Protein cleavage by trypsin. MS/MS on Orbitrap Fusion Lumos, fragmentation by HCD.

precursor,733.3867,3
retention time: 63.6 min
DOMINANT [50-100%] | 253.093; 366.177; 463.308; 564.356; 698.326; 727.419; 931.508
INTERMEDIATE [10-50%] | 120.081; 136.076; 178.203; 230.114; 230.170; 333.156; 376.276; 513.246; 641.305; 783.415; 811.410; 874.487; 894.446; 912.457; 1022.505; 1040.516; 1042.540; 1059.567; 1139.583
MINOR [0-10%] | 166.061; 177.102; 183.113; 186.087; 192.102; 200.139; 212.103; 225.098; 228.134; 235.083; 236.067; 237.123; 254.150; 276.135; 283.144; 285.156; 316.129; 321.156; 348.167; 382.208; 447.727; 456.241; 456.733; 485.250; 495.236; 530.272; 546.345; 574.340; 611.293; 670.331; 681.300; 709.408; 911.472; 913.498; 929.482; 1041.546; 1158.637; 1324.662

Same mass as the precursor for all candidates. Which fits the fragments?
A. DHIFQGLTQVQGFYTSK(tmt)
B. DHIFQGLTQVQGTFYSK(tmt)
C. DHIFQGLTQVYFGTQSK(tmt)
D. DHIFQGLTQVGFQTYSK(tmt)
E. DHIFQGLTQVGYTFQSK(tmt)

A

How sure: near certain, 99%
What each peak is:
| m/z | ion |
|---|---|
| 376.276 | y1 |
| 463.308 | y2 |
| 564.356 | y3 |
| 727.419 | y4 |
| 874.487 | y5 |
| 931.508 | y6 |
| 1059.567 | y7 |
| 1158.637 | y8 |
| 253.093 | b2 |
| 366.177 | b3 |
| 513.246 | b4 |
| 641.305 | b5 |
| 321.156 | b5^2 |
| 698.326 | b6 |
| 811.410 | b7 |
| 912.457 | b8 |
| 456.733 | b8^2 |
| 1040.516 | b9 |
| 1139.583 | b10 |
| 1324.662 | b12 |
| 546.345 | y3-18 |
| 709.408 | y4-18 |
| 913.498 | y6-18 |
| 1042.540 | y7-17 |
| 235.083 | b2-18 |
| 348.167 | b3-18 |
| 495.236 | b4-18 |
| 681.300 | b6-17 |
| 894.446 | b8-18 |
| 447.727 | b8-18^2 |
| 1022.505 | b9-18 |
| 225.098 | a2 |
| 485.250 | a4 |
| 670.331 | a6 |
| 783.415 | a7 |
| 186.087 | internal-QG |
| 200.139 | internal-QV-28 |
| 212.103 | internal-TQ-18 |
| 228.134 | internal-QV |
| 230.114 | internal-TQ |
| 276.135 | internal-FQ |
| 285.156 | internal-VQG |
| 333.156 | internal-FQG |
| 120.081 | imm(F) |
| 136.076 | imm(Y) |
| 230.170 | tag ion |